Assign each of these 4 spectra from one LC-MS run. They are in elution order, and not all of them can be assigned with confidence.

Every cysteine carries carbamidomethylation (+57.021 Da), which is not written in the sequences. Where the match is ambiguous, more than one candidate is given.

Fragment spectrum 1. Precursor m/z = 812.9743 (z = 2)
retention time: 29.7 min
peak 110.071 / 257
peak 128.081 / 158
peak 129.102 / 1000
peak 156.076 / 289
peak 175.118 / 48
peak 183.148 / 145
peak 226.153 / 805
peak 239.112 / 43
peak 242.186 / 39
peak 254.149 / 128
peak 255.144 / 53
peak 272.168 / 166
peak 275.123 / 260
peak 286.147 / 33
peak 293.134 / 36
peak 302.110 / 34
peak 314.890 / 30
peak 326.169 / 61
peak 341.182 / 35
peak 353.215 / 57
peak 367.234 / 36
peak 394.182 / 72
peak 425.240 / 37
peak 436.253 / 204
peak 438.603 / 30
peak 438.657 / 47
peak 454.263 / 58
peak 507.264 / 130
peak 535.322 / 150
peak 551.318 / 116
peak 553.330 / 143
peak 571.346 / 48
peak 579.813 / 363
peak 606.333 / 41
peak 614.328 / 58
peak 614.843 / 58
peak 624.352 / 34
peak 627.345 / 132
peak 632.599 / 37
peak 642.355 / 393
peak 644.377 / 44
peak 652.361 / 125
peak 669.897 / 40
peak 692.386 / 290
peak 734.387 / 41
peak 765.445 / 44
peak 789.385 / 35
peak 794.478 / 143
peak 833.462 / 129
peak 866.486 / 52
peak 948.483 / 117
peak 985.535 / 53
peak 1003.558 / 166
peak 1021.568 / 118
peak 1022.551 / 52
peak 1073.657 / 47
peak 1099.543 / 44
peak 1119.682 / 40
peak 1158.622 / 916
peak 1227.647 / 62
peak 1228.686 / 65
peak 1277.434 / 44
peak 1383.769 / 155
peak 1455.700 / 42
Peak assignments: 156.08 (y1); 293.13 (y2); 394.18 (y3); 507.26 (y4); 606.33 (y5); 734.39 (y6); 833.46 (y7); 948.48 (y8); 1158.62 (y10); 579.81 (y10 2+); 1383.77 (y12); 692.39 (y12 2+); 242.19 (b2); 275.12 (y2-H2O); 326.17 (int(PID)); 425.24 (int(PIDV)); 454.26 (int(KPID)); 551.32 (int(PKPID)); 652.36 (int(PIDVQV)); 110.07 (imm(H))
Best match: LKPKPIDVQVITHH, secure
Theoretical neutral mass: 1623.9461 Da
Intensity explained: 40%
Observed mass: 1623.934 Da
Order not shown by the fragments: L1-K2, P3-K4, P5-I6

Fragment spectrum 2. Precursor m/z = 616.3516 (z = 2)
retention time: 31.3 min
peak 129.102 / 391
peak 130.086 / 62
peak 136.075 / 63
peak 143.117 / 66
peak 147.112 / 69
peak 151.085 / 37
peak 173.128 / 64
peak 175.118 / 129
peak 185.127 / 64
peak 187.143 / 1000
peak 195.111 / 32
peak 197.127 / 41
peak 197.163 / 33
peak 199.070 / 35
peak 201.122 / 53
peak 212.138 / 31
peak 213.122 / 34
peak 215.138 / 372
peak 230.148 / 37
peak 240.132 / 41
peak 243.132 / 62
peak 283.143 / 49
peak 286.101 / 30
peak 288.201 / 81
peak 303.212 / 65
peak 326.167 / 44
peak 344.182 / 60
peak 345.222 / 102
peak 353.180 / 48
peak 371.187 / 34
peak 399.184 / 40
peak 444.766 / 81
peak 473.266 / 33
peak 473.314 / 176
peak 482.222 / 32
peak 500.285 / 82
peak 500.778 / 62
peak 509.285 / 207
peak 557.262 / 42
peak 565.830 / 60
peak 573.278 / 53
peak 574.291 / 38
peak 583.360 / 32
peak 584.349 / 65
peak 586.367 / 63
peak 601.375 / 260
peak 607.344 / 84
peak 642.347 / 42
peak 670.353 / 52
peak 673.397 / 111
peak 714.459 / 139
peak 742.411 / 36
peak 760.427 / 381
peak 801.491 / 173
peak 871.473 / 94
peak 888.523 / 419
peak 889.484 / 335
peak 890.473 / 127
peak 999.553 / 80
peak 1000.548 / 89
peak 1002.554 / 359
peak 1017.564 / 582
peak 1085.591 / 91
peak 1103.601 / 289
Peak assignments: no ion series assigned
Best match: no reliable match
Observed mass: 1230.689 Da

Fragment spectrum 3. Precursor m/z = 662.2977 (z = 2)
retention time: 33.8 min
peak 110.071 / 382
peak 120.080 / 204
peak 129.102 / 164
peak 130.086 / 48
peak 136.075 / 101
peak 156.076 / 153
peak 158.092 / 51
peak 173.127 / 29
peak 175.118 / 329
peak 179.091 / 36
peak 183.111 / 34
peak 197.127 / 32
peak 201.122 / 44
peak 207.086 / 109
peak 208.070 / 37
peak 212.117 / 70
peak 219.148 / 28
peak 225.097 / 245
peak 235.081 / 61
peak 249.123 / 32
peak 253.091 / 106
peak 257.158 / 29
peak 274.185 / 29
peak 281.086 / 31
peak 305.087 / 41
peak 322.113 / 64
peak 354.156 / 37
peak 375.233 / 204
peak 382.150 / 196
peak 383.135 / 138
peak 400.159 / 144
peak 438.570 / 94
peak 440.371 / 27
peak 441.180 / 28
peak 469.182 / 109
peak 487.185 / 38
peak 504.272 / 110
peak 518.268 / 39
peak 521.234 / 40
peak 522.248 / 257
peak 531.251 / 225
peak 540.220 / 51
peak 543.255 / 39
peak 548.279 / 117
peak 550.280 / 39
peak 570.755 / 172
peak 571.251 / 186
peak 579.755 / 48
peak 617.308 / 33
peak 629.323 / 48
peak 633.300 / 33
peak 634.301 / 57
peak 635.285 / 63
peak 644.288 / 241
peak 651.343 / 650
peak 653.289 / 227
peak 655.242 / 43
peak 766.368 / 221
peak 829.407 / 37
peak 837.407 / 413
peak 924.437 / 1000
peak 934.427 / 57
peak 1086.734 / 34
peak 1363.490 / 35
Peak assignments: 175.12 (y1); 274.19 (y2); 375.23 (y3); 504.27 (y4); 651.34 (y5); 766.37 (y6); 837.41 (y7); 924.44 (y8); 531.25 (y9 2+); 400.16 (b3); 158.09 (y1-NH3); 257.16 (y2-NH3); 522.25 (y9-H2O 2+); 579.76 (y10-H2O 2+); 382.15 (b3-H2O); 383.14 (b3-NH3); 469.18 (b4-H2O); 540.22 (b5-H2O); 655.24 (b6-H2O); 653.29 (precursor-H2O 2+); 173.13 (int(TV-CO)); 183.11 (int(TV-H2O)); 201.12 (int(TV)); 207.09 (int(HS-H2O)); 225.10 (int(HS)); 253.09 (int(N[+0.9840]H)); 110.07 (imm(H)); 120.08 (imm(F))
Best match: FN[+0.9840]HSADFETVR, secure
Theoretical neutral mass: 1322.5891 Da
Intensity explained: 70%
Observed mass: 1322.581 Da
Order not shown by the fragments: F1-N2

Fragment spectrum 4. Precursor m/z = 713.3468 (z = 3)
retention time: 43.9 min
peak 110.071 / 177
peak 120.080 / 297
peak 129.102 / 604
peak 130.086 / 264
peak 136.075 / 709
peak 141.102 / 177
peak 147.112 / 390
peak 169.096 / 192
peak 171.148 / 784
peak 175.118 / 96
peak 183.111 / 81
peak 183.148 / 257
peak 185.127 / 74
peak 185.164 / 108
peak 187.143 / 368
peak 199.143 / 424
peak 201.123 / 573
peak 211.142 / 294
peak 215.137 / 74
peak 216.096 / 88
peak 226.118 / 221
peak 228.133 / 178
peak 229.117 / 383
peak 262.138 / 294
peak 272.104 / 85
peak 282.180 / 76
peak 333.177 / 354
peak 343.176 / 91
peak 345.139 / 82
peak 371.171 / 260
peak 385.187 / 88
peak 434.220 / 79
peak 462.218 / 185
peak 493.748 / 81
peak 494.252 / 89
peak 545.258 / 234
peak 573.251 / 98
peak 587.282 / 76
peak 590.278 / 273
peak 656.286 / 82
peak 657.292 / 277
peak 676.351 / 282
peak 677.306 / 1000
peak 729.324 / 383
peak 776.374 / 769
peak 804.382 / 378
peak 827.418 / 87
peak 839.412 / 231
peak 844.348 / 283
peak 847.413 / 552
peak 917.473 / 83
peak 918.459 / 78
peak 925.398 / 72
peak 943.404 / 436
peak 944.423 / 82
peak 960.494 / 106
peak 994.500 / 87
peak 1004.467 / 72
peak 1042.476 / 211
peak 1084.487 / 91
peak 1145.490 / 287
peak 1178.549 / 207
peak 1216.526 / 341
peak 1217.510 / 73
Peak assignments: 147.11 (y1); 262.14 (y2); 333.18 (y3); 462.22 (y4); 590.28 (y5); 677.31 (y6); 776.37 (y7); 847.41 (y8); 960.49 (y9); 129.10 (y1-H2O); 130.09 (y1-NH3); 573.25 (y5-NH3); 587.28 (y11-H2O 2+); 345.14 (int(SQE)); 136.08 (imm(Y))
Best match: [+42.0106]-VYGGGAAEISCALAVSQEADK, probable
Theoretical neutral mass: 2136.9997 Da
Intensity explained: 36%
Observed mass: 2137.019 Da
Order not shown by the fragments: V1-A12

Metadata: Sample species: Homo sapiens. Which fragmentation method? HCD.